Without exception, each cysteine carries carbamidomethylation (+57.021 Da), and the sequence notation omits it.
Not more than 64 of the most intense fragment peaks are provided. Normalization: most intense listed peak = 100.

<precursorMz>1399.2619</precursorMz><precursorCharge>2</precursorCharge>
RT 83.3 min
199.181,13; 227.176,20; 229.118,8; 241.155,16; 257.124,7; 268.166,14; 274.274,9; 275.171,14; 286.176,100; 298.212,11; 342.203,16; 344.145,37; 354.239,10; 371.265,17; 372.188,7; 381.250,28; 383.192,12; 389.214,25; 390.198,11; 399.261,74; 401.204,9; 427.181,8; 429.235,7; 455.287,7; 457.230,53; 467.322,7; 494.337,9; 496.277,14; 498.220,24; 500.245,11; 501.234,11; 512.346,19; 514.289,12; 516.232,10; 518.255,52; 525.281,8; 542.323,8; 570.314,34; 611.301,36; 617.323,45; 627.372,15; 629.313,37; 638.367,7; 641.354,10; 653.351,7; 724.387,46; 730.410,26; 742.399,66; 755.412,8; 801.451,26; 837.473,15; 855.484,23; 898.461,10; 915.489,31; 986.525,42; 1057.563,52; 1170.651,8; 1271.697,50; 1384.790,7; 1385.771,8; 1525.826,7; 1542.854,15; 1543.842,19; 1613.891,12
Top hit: TAILIDDIIDTAGTITLAANALVENGAK (firm)
PTMs: none; Explained intensity: 77%; Bonds covered: 20 of 27; Order not fixed by the main ion series: T1-I3, I9-T11, G13-T14, G26-K28
Ion assignments: 199.181 int. IL-CO, 227.176 int. IL, 229.118 int. ID, 257.124 int. AAN, 268.166 b3-H2O, 275.171 y3, 286.176 b3, 298.212 int. AIL, 342.203 int. LID, 344.145 int. IDD, 371.265 a4, 372.188 y4-NH3, 381.250 b4-H2O, 389.214 y4, 399.261 b4, 401.204 int. IDTA, 455.287 int. ILID, 457.230 int. LIDD, 494.337 b5-H2O, 500.245 y5-H2O, 501.234 y5-NH3, 512.346 b5, 518.255 y5, 617.323 y6, 627.372 b6, 724.387 b7-H2O, 730.410 y7, 742.399 b7, 801.451 y8, 837.473 b8-H2O, 855.484 b8, 898.461 y9-NH3, 915.489 y9, 986.525 y10, 1057.563 y11, 1170.651 y12, 1271.697 y13, 1384.790 y14, 1525.826 y16-NH3, 1542.854 y16, 1613.891 y17

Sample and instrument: Recorded for this sample: organism: Bacillus sp. Proteolysis was carried out with trypsin.